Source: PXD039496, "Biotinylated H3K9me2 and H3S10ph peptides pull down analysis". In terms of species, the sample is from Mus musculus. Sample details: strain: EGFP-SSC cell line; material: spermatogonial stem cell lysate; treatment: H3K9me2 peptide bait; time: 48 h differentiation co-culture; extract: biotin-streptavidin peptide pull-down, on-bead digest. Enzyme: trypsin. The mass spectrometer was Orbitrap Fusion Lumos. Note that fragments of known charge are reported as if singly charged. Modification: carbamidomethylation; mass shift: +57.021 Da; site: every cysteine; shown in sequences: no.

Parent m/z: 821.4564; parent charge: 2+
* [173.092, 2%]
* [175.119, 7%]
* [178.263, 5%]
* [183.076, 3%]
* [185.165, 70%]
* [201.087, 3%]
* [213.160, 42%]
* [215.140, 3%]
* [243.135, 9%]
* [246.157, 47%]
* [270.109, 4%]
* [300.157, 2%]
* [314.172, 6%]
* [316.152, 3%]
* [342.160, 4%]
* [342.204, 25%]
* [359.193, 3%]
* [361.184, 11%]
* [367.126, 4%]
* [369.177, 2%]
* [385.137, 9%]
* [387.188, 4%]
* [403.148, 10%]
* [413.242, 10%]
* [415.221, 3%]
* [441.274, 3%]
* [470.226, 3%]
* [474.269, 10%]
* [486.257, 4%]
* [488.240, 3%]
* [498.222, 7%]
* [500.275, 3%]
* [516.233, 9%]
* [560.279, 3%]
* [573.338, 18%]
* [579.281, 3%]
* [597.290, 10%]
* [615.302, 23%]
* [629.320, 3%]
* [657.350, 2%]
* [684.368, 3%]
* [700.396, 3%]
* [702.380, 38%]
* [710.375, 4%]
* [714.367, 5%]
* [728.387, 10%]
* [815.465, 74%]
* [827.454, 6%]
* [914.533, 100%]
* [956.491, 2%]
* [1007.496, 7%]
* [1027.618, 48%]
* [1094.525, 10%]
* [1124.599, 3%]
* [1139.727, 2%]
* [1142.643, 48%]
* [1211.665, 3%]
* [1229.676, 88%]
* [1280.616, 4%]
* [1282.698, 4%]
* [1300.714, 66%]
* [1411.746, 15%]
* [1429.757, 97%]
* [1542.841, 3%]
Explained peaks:
ion	m/z
internal-EA-CO	173.092
y1	175.119
internal-EA-H2O	183.076
a2	185.165
internal-EA	201.087
b2	213.160
internal-IE-CO	215.140
internal-IE	243.135
y2	246.157
internal-LDA	300.157
internal-IEA	314.172
internal-SDI	316.152
b3	342.204
y3	361.184
internal-ASDI	387.188
internal-EASD	403.148
b4	413.242
internal-SDIV	415.221
internal-DIVL	441.274
y4	474.269
b5	500.275
y5	573.338
b6-H2O	597.290
b6	615.302
y6-H2O	684.368
y6	702.380
b7-H2O	710.375
b7	728.387
y7	815.465
b8	827.454
y8	914.533
y9	1027.618
y10	1142.643
y11-H2O	1211.665
y11	1229.676
y12-H2O	1282.698
y12	1300.714
y13-H2O	1411.746
y13	1429.757
y14	1542.841
Interpretation: VIEASDIVLEVLDAR, 99%
Modified residues: none
Calculated mass: 1640.8985 Da
Cleavages seen: 14 of 14
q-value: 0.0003
Measured neutral mass: 1640.898 Da